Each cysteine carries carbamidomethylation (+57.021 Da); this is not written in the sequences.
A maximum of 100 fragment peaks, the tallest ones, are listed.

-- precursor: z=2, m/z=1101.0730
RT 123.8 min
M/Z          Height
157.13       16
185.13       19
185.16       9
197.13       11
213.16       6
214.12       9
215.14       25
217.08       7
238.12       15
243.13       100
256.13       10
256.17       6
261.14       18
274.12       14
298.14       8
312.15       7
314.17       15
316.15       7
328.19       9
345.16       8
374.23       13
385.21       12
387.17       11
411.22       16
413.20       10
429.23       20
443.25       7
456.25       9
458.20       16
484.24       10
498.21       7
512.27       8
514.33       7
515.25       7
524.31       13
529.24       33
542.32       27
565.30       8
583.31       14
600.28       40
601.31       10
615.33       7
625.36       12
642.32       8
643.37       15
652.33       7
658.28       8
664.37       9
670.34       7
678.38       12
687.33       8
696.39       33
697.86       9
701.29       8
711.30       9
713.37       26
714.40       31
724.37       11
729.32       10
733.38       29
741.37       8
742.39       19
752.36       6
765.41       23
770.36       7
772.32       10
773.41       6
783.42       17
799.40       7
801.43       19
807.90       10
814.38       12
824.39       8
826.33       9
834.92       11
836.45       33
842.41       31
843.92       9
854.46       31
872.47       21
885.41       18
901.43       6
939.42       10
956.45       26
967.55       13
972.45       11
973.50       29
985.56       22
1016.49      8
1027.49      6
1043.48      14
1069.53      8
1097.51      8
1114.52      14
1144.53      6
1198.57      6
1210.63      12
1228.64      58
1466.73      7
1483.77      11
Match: IVDTLTASALNEPSAMAAALEL
Match probability: 0.99
PTMs: none
Precursor error: +0.8 ppm
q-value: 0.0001
Protein: Malonyl CoA-acyl carrier protein transacylase (fabD, Q8X8I7)
Protein positions: 288-309
Protein's organism: Escherichia coli
Measured neutral mass: 2200.131 Da
Order taken from the database: I1-V2, N11-E12, P13-A15, M16-A19, E21-L22
Identified fragments:
| m/z | ion |
|---|---|
| 185.16 | a2 |
| 213.16 | b2 |
| 214.12 | AAA internal |
| 238.12 | PSA-H2O internal |
| 243.13 | y2-H2O |
| 256.13 | PSA internal |
| 256.17 | AAL internal |
| 261.14 | y2 |
| 274.12 | AMA internal |
| 298.14 | VDT-H2O internal |
| 314.17 | ALE internal |
| 316.15 | VDT internal |
| 328.19 | b3 |
| 345.16 | AMAA internal |
| 374.23 | y3 |
| 385.21 | AALE internal |
| 387.17 | PSAM internal |
| 411.22 | b4-H2O |
| 429.23 | b4 |
| 514.33 | a5 |
| 524.31 | b5-H2O |
| 529.24 | PSAMAA internal |
| 542.32 | b5 |
| 625.36 | b6-H2O |
| 643.37 | b6 |
| 696.39 | b7-H2O |
| 714.40 | b7 |
| 783.42 | b8-H2O |
| 801.43 | b8 |
| 854.46 | b9-H2O |
| 872.47 | b9 |
| 967.55 | b10-H2O |
| 973.50 | y10 |
| 985.56 | b10 |
| 1198.57 | y12-H2O |
| 1210.63 | b12-H2O |
| 1228.64 | b12 |
| 1466.73 | b15-NH3 |
| 1483.77 | b15 |

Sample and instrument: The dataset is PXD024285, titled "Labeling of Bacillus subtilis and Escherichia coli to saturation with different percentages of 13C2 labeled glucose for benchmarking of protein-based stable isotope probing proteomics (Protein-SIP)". The study covers Escherichia coli and Bacillus subtilis subsp. subtilis 6051-HGW. The sample: strain: K12; material: cells; medium: M9 minimal medium with glucose; treatment: glucose-2-13C labeling; dose: 0% 13C2 glucose (natural abundance). The protein sample was treated with trypsin for digestion. Mass spectrometer Q Exactive Plus, fragmentation HCD.